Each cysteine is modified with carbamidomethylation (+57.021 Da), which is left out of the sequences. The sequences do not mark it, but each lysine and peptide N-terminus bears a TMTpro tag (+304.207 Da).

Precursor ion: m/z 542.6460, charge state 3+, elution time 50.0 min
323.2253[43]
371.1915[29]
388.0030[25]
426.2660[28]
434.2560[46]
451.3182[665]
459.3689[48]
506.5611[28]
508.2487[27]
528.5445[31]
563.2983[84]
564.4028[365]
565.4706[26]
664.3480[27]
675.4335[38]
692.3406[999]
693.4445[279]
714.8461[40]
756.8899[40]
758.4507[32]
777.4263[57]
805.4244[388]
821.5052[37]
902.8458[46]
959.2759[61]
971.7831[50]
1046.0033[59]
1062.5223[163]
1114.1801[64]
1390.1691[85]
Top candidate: EEEIQELK (99%)
Modified residues: only the fixed ones | Molecular formula: C59[13C]14H122N12[15N]4O24 | Explained intensity: 81% | Backbone bonds with an ion: 7 of 7 | From protein: cGMP-dependent protein kinase 1 (PRKG1, Q13976) | Location: 30-37 | Species: Homo sapiens | Precursor neutral mass: 1624.916 Da
Marked peaks: 451.3182 is y1, 564.4028 is y2, 693.4445 is y3, 821.5052 is y4, 434.2560 is b1, 563.2983 is b2, 692.3406 is b3, 805.4244 is b4, 1062.5223 is b6, 675.4335 is y3-H2O, 664.3480 is a3, 777.4263 is a4, 371.1915 is int. EIQ

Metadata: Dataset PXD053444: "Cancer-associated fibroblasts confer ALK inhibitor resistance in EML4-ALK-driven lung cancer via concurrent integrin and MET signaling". The sample comes from Homo sapiens. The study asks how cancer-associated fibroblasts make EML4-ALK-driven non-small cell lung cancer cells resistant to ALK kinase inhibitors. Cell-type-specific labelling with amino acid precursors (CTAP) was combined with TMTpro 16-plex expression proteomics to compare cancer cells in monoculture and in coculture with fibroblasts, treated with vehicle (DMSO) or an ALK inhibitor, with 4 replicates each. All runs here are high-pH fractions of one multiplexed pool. Urea lysis, reduction/alkylation, Lys-C digestion, TMTpro 16-plex labelling, pooling, high-pH reversed-phase fractionation into 24 concatenated fractions; nanoLC C18 120-min gradient, Q Exactive HF-X, top-20 DDA.